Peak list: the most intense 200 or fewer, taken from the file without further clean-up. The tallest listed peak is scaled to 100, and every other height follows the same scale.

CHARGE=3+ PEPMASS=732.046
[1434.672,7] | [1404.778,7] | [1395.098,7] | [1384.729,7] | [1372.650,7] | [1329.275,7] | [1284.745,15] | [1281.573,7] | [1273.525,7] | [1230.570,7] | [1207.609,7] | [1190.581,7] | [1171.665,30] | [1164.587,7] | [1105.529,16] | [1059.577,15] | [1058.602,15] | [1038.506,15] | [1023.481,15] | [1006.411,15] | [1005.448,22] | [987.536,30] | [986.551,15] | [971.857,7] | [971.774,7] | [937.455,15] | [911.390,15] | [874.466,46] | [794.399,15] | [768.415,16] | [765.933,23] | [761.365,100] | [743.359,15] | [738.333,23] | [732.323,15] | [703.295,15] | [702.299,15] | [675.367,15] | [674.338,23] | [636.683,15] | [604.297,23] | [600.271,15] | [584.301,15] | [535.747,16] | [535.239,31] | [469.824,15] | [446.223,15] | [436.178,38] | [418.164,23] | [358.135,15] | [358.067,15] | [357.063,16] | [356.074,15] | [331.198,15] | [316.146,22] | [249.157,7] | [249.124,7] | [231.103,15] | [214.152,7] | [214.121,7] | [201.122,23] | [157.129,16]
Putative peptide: (pyro)-QPGSTVNAGDILAILSLDDPSK
Match confidence: fairly confident
PTMs: cyclisation to pyroglutamate on the N-terminus
Theoretical neutral mass: 2193.1165 Da
Share of listed intensity explained: 40%
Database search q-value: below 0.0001
Order not fixed by the main ion series: Q1-A8, G9-D10, L12-A13, L17-D18, P20-K22
Annotation: y3 (331.198) | y4 (446.223) | y6 (674.338) | y7 (761.365) | y8 (874.466) | y9 (987.536) | y11 (1171.665) | y12 (1284.745) | b8 (738.333) | b11 (1023.481) | b13 (1207.609) | y7-H2O (743.359) | b5-H2O (436.178) | b11-H2O (1005.448) | b13-NH3 (1190.581) | internal NAGD (358.135)

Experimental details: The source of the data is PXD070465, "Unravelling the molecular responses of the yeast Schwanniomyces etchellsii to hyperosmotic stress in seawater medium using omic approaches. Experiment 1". Protein digestion was performed with trypsin. The peptides were measured on TripleTOF 6600+.